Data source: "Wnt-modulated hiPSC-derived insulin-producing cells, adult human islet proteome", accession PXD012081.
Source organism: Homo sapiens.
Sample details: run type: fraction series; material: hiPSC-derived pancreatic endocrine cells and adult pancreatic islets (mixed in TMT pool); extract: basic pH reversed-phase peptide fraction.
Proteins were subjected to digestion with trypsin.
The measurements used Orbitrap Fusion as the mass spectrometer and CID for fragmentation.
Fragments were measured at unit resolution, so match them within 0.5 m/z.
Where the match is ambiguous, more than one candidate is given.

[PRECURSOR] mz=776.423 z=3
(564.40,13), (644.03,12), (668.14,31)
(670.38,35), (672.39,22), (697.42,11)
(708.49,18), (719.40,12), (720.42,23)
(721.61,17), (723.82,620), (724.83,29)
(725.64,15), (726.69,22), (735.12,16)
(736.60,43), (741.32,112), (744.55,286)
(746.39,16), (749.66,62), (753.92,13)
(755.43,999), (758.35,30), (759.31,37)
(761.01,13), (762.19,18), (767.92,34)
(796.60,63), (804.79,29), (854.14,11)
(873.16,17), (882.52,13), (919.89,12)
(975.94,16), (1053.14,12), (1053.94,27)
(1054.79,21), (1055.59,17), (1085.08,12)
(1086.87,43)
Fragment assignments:
  720.42 y5
  668.14 y8++
  796.60 y10++
  723.82 y9-H2O++ or y9-NH3++
Plausible peptides:
1) [TMT6plex]-M[Oxidation]IMDQEK[TMT6plex]QEGVSTK[TMT6plex]: 90%
2) [TMT6plex]-MIM[Oxidation]DQEK[TMT6plex]QEGVSTK[TMT6plex]: 5%
The site of the modification is ambiguous.
Monoisotopic mass: 2326.2481 Da | Bonds covered: 3 of 13 | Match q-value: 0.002 | Protein: General transcription factor 3C polypeptide 1 (GTF3C1, Q12789) | Residues: 640-653 | Protein's organism: Homo sapiens | Precursor neutral mass: 2326.247 Da | Order not fixed by the main ion series: M1-D4, Q5-E6, K7-E9, G10-K14